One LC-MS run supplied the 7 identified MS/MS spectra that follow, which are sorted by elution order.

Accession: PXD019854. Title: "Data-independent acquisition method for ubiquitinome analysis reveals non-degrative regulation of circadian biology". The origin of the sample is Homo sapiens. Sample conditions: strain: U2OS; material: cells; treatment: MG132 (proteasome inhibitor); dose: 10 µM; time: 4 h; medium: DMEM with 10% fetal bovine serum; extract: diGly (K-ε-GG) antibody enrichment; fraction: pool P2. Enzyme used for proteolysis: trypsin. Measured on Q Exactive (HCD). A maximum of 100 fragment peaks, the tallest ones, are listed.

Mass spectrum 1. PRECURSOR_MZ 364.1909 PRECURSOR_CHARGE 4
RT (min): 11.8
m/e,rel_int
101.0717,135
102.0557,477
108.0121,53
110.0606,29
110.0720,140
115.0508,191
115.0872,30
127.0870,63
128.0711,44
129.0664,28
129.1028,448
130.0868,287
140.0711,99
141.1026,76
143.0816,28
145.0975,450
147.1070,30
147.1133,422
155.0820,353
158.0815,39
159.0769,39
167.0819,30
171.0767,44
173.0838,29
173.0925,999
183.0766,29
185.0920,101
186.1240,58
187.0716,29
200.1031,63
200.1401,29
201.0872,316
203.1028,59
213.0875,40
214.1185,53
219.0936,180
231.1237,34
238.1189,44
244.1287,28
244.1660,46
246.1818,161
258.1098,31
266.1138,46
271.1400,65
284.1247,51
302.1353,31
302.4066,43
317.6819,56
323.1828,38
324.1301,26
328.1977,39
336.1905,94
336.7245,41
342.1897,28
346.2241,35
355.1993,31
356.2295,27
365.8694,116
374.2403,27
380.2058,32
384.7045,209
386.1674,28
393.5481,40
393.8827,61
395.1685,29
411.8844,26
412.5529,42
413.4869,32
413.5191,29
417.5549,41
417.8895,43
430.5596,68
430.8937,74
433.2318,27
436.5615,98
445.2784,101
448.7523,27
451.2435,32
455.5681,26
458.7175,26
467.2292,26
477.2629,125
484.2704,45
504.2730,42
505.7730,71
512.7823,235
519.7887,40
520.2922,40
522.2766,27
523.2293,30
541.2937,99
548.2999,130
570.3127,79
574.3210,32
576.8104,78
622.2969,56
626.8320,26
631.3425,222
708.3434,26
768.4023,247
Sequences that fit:
- AETAAK[GG]HGEAQVK - 0.99
Chemical formula: C60H100N20O22
Monoisotopic mass: 1452.7321 Da
Intensity explained: 51%
Fragment ions: 101.0717 is Imm-Q | 102.0557 is Imm-E | 110.0720 is Imm-H | 129.1028 is y1-H2O | 130.0868 is y1-NH3 | 147.1133 is y1 | 173.0925 is a2 | 183.0766 is b2-H2O | 201.0872 is b2 | 244.1287 is TAA internal | 246.1818 is y2 | 258.1098 is GEA internal | 284.1247 is b3-H2O | 302.1353 is b3 | 324.1301 is HGE internal | 356.2295 is y3-H2O | 374.2403 is y3 | 384.7045 is y7(2+) | 386.1674 is GEAQ internal | 395.1685 is HGEA internal | 445.2784 is y4 | 451.2435 is AK[GG]H internal | 505.7730 is y8(2+) | 522.2766 is AAK[GG]H internal | 541.2937 is y9(2+) | 574.3210 is y5 | 576.8104 is y10(2+) | 631.3425 is y6 | 768.4023 is y7

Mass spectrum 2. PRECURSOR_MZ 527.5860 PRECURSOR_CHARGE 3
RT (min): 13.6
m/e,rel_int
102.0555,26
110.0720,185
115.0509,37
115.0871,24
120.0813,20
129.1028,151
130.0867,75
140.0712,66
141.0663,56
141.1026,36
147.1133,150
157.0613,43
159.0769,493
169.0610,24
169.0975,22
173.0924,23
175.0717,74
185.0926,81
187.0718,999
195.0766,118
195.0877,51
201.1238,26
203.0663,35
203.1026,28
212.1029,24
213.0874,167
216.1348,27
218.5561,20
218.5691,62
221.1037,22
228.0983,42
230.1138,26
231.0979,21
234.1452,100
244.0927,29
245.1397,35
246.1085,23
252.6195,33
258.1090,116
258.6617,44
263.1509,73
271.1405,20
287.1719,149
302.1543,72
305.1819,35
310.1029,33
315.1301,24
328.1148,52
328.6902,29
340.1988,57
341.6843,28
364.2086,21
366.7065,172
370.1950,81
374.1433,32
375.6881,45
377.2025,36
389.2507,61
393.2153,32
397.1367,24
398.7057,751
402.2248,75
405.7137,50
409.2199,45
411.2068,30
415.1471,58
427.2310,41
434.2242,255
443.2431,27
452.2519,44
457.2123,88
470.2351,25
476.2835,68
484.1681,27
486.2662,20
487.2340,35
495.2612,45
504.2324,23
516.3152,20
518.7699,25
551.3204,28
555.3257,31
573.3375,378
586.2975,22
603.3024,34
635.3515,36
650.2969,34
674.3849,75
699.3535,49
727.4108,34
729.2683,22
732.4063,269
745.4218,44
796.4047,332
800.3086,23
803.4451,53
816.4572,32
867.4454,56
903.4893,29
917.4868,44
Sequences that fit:
- ETDSSSASAATPSK[GG]K - 0.99
Chemical formula: C62H105N19O29
Monoisotopic mass: 1579.7326 Da
Intensity explained: 22%
Fragment ions: 102.0555 is a1 | 129.1028 is y1-H2O | 130.0867 is y1-NH3 | 147.1133 is y1 | 203.1026 is a2 | 213.0874 is b2-H2O | 231.0979 is b2 | 287.1719 is y4(2+) | 328.1148 is b3-H2O | 328.6902 is y5-H2O(2+) | 364.2086 is y6-H2O(2+) | 389.2507 is y2 | 415.1471 is b4-H2O | 443.2431 is y8-H2O(2+) | 452.2519 is y8(2+) | 476.2835 is y3 | 555.3257 is y4-H2O | 573.3375 is y4 | 674.3849 is y5 | 727.4108 is y6-H2O | 745.4218 is y6 | 816.4572 is y7 | 903.4893 is y8

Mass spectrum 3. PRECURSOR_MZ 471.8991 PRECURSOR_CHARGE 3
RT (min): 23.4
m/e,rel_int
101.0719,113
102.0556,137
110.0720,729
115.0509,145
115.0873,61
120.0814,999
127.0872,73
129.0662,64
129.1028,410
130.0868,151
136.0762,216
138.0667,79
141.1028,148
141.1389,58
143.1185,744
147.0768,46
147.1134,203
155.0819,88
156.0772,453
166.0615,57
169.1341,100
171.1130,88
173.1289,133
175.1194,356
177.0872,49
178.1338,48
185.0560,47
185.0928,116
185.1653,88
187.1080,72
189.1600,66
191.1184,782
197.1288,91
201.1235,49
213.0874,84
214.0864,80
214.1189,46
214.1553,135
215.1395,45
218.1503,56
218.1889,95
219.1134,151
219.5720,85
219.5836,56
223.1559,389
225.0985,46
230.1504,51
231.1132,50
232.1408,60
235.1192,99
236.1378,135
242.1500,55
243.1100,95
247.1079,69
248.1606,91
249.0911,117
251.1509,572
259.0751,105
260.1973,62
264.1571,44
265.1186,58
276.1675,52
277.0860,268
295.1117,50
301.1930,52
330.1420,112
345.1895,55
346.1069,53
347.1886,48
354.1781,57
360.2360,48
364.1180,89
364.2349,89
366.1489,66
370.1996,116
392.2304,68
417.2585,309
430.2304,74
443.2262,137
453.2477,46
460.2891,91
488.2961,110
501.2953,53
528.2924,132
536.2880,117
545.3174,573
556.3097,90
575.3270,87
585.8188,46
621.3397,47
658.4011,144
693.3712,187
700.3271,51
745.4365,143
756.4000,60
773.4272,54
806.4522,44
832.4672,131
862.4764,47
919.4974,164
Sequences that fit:
- AFM[Oxidation]ESSSLQK[GG]R - 0.99
Chemical formula: C58H96N18O21S
Monoisotopic mass: 1412.6718 Da
Intensity explained: 31%
Fragment ions: 101.0719 is Imm-Q | 102.0556 is Imm-E | 120.0814 is Imm-F | 175.1194 is y1 | 191.1184 is a2 | 219.1134 is b2 | 346.1069 is M[Oxidation]ES-H2O internal | 364.1180 is M[Oxidation]ES internal | 366.1489 is b3 | 417.2585 is y2 | 528.2924 is y3-NH3 | 545.3174 is y3 | 658.4011 is y4 | 745.4365 is y5 | 832.4672 is y6 | 919.4974 is y7

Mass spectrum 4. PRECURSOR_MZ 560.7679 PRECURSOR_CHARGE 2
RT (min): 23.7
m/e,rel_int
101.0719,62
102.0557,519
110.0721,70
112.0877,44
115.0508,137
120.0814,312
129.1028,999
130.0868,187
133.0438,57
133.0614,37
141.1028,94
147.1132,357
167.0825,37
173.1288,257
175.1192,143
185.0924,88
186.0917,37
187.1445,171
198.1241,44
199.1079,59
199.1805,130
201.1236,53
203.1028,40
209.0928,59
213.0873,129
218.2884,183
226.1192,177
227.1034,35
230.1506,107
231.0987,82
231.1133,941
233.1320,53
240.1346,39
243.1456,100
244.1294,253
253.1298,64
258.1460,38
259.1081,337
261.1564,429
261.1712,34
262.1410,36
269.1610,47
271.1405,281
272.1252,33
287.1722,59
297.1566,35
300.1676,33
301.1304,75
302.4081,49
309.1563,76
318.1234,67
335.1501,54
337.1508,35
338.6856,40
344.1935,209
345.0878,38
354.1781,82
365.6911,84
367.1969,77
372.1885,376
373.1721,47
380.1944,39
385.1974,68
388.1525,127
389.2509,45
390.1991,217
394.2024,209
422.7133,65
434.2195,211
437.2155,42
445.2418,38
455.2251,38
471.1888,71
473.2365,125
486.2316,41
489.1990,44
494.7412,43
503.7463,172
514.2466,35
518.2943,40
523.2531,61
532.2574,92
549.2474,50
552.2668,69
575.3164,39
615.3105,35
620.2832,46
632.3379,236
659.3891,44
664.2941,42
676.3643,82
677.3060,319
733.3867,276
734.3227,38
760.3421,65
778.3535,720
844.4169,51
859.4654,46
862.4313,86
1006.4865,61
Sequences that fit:
- [Gln->pyro-Glu]-QFETK[GG]ENK - 0.99
Chemical formula: C48H73N13O18
Monoisotopic mass: 1119.5197 Da
Intensity explained: 49%
Fragment ions: 101.0719 is Imm-Q | 102.0557 is Imm-E | 120.0814 is Imm-F | 129.1028 is y1-H2O | 130.0868 is y1-NH3 | 147.1132 is y1 | 231.1133 is a2 | 243.1456 is y2-H2O | 244.1294 is y2-NH3 | 259.1081 is b2 | 261.1564 is y2 | 367.1969 is y5(2+) | 372.1885 is y3-H2O | 373.1721 is y3-NH3 | 388.1525 is b3 | 390.1991 is y3 | 422.7133 is y6-H2O(2+) | 455.2251 is ETK[GG]-H2O internal | 471.1888 is b4-H2O | 473.2365 is ETK[GG] internal | 486.2316 is K[GG]EN internal | 489.1990 is b4 | 615.3105 is y4-NH3 | 632.3379 is y4 | 733.3867 is y5 | 844.4169 is y6-H2O | 862.4313 is y6

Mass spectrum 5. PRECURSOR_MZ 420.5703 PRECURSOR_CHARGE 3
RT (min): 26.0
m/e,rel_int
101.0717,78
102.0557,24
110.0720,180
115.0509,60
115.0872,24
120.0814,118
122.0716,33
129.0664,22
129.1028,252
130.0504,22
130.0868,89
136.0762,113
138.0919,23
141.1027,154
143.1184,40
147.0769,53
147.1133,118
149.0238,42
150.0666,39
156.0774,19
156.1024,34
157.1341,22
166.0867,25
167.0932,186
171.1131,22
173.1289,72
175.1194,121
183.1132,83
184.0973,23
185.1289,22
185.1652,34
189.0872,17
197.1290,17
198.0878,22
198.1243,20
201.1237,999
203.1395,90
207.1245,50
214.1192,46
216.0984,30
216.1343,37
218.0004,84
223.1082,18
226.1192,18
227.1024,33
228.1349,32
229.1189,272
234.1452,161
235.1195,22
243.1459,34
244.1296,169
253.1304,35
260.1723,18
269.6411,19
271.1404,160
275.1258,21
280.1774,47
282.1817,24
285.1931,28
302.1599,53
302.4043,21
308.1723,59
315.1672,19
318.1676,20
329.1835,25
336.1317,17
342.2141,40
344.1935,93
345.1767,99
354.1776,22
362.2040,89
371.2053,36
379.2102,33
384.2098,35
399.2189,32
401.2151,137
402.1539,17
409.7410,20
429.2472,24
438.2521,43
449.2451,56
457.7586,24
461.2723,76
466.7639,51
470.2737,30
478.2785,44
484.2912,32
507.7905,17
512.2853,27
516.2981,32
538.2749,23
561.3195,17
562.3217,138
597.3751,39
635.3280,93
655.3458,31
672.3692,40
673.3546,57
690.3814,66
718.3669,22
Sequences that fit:
- DLVK[GG]QTVQSK - 0.99
Chemical formula: C53H94N16O19
Monoisotopic mass: 1258.6881 Da
Intensity explained: 44%
Fragment ions: 101.0717 is Imm-Q | 129.1028 is y1-H2O | 130.0868 is y1-NH3 | 147.1133 is y1 | 201.1237 is a2 | 216.1343 is y2-H2O | 229.1189 is b2 | 234.1452 is y2 | 315.1672 is VQS internal | 329.1835 is QTV internal | 344.1935 is y3-H2O | 345.1767 is y3-NH3 | 362.2040 is y3 | 457.7586 is y7-H2O(2+) | 461.2723 is y4 | 466.7639 is y7(2+) | 470.2737 is VK[GG]Q internal | 516.2981 is y8(2+) | 562.3217 is y5 | 672.3692 is y6-H2O | 673.3546 is y6-NH3 | 690.3814 is y6

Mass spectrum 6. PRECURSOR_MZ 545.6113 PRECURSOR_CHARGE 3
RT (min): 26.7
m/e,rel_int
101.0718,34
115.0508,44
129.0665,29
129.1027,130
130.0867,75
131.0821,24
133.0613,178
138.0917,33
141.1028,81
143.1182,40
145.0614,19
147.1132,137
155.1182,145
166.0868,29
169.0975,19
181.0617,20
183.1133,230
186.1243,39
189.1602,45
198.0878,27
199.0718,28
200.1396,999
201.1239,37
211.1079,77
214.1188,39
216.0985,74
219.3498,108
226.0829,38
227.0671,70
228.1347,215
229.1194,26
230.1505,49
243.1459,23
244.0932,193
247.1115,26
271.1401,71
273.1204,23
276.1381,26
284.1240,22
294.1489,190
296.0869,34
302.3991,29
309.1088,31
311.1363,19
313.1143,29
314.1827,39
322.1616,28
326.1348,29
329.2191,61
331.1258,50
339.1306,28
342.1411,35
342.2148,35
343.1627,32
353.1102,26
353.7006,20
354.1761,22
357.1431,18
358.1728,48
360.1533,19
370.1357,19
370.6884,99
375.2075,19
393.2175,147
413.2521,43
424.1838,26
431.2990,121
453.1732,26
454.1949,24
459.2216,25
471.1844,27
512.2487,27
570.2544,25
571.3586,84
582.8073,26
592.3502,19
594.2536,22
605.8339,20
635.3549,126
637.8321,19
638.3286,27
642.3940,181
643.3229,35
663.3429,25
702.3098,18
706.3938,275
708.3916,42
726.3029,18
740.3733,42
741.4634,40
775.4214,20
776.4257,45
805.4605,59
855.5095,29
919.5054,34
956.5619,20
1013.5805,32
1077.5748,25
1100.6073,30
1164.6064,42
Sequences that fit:
- NLDQSGTNVAK[GG]VM[Oxidation]K - 0.99
Chemical formula: C66H115N21O25S
Monoisotopic mass: 1633.8094 Da
Intensity explained: 63%
Fragment ions: 101.0718 is Imm-Q | 129.1027 is y1-H2O | 130.0867 is y1-NH3 | 145.0614 is SG internal | 147.1132 is y1 | 186.1243 is NV-CO internal | 198.0878 is QS-H2O internal | 200.1396 is a2 | 201.1239 is LD-CO internal | 211.1079 is b2-NH3 | 214.1188 is NV internal | 216.0985 is QS internal | 228.1347 is b2 | 229.1194 is LD internal | 230.1505 is y2-CH4SO | 244.0932 is DQ internal | 247.1115 is VM[Oxidation] internal | 273.1204 is QSG internal | 276.1381 is y2-H2O | 294.1489 is y2 | 313.1143 is DQS-H2O internal | 314.1827 is AK[GG] internal | 326.1348 is b3-NH3 | 329.2191 is y3-CH4SO | 331.1258 is DQS internal | 342.2148 is K[GG]V internal | 343.1627 is b3 | 353.7006 is y5(2+) | 360.1533 is SGTN internal | 375.2075 is y3-H2O | 393.2175 is y3 | 413.2521 is VAK[GG] internal | 454.1949 is b4-NH3 | 571.3586 is y4-CH4SO | 582.8073 is y10(2+) | 635.3549 is y4 | 637.8321 is y11-H2O(2+) | 638.3286 is y11-NH3(2+) | 642.3940 is y5-CH4SO | 706.3938 is y5 | 741.4634 is y6-CH4SO | 805.4605 is y6 | 855.5095 is y7-CH4SO | 919.5054 is y7 | 1013.5805 is y9-CH4SO | 1077.5748 is y9 | 1100.6073 is y10-CH4SO | 1164.6064 is y10

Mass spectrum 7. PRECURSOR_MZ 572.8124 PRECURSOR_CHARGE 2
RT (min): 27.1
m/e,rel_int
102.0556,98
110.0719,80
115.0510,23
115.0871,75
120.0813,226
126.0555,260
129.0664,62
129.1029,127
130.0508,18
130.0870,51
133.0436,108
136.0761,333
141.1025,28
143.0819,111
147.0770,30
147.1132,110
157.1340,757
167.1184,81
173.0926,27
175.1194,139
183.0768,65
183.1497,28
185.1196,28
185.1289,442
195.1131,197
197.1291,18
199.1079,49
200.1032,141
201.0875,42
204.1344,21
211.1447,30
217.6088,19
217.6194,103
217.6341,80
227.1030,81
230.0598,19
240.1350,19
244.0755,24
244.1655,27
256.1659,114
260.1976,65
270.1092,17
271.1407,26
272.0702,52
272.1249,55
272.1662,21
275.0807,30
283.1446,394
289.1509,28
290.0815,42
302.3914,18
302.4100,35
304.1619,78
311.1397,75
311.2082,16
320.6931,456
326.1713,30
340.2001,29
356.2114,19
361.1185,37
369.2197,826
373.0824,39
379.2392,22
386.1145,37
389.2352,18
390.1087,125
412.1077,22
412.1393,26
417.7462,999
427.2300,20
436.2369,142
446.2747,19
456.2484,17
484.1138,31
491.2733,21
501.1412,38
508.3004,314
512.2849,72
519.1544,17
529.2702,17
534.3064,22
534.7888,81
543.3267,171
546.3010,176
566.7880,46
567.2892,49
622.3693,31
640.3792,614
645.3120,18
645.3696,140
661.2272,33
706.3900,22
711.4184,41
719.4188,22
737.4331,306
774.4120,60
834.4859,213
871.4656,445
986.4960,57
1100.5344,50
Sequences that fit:
- FYPPPPK[GG]GK - 0.99
Chemical formula: C56H81N13O13
Monoisotopic mass: 1143.6077 Da
Intensity explained: 47%
Fragment ions: 120.0813 is Imm-F | 129.1029 is y1-H2O | 130.0870 is y1-NH3 | 136.0761 is Imm-Y | 147.1132 is y1 | 167.1184 is PP-CO internal | 195.1131 is PP internal | 204.1344 is y2 | 272.1662 is y4(2+) | 283.1446 is a2 | 311.1397 is b2 | 320.6931 is y5(2+) | 340.2001 is PK[GG] internal | 369.2197 is y6(2+) | 417.7462 is y7(2+) | 446.2747 is y3 | 534.3064 is PPPK[GG] internal | 543.3267 is y4 | 640.3792 is y5 | 737.4331 is y6 | 834.4859 is y7